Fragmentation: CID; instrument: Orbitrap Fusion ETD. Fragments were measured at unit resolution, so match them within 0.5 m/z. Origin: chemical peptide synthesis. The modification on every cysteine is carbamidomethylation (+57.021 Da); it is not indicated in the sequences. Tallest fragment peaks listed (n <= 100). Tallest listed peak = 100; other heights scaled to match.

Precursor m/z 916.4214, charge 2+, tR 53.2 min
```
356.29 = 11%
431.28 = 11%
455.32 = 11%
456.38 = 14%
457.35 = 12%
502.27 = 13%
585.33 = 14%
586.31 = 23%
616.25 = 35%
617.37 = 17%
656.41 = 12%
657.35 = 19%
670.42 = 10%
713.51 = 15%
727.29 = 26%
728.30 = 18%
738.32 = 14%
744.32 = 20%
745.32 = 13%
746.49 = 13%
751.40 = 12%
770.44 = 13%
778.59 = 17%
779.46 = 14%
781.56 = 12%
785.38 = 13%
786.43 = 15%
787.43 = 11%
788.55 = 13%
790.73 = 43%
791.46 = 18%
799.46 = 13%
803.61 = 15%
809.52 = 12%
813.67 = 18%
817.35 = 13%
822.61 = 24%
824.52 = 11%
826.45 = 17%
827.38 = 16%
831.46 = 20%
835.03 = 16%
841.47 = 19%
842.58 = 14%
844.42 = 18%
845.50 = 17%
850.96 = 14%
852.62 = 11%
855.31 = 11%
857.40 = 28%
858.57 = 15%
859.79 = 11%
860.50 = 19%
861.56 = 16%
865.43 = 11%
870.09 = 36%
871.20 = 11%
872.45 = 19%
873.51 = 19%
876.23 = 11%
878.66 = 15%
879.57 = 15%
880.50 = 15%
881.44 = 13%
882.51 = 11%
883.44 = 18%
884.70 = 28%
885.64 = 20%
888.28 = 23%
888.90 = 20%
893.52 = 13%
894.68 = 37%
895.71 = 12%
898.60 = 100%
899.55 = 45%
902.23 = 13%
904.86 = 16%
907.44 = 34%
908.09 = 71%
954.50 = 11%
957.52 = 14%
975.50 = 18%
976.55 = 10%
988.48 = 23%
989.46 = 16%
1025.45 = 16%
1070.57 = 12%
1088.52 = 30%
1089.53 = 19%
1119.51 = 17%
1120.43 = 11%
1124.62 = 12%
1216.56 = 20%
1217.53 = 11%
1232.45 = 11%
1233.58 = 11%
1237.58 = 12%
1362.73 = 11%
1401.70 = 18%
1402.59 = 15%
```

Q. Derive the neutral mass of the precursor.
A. That works out to 1830.828 Da: (m/z − 1.00728) × 2.

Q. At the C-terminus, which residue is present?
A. Histidine [H].

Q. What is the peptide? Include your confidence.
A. {"EDLLELMMLQNAQM[+15.9949]H": "99%"}

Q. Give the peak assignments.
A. {"y(5)": 616.25, "precursor-H2O^2": 907.44, "b(9)": 1088.52, "y(7)": 857.40, "y(6)-NH3": 727.29, "y(8)": 988.48, "y(6)": 744.32, "b(10)": 1216.56, "b(9)+i": 1089.53, "b(8)": 975.50, "b(12)": 1401.70, "b(7)": 844.42, "y(9)": 1119.51, "y(5)+i": 617.37, "b(7)-H2O": 826.45, "y(8)+i": 989.46, "b(6)": 713.51, "y(7)+i": 858.57, "b(12)+i": 1402.59, "y(4)": 502.27, "b(9)-H2O": 1070.57, "b(10)+i": 1217.53, "y(9)+i": 1120.43, "y(3)": 431.28, "b(8)+i": 976.55}

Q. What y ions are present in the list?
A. y3, y4, y5, y6, y7, y8 and y9.